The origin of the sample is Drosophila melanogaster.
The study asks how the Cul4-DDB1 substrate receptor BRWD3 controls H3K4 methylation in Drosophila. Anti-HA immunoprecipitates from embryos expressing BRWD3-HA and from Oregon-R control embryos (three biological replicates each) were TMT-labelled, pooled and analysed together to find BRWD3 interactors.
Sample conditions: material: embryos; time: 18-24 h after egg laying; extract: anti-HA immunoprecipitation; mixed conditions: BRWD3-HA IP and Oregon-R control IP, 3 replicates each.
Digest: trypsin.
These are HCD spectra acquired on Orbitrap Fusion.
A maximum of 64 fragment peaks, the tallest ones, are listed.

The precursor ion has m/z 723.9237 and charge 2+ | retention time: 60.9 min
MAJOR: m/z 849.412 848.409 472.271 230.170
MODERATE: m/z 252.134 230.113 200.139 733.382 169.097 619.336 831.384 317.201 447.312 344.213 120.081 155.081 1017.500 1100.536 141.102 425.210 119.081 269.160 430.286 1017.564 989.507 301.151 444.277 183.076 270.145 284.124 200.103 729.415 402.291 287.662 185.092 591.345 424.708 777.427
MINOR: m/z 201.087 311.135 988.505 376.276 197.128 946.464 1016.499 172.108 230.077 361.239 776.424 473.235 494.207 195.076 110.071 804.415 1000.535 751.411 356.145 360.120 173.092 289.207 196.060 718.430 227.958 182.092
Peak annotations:
mz,ion
376.276,y1
447.312,y2
718.430,y5
1017.564,y8
317.201,b1
430.286,b2
729.415,b5
1000.535,b8
289.207,a1
402.291,a2
230.170,whole tag
Best candidate: (+229.16)-SLPAMVGDAK(+229.16) 90%
Modifications: a TMT 6/10/11-plex tag on the N-terminus and a TMT 6/10/11-plex tag on K10
Chemical formula: C58[13C]8H113N13[15N]2O18S
Calculated monoisotopic mass: 1445.8318 Da
Explained intensity: 14%
Bond coverage: 5 of 9
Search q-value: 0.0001
Measured neutral mass: 1445.833 Da
Order not shown by the fragments: P3-M5, V6-D8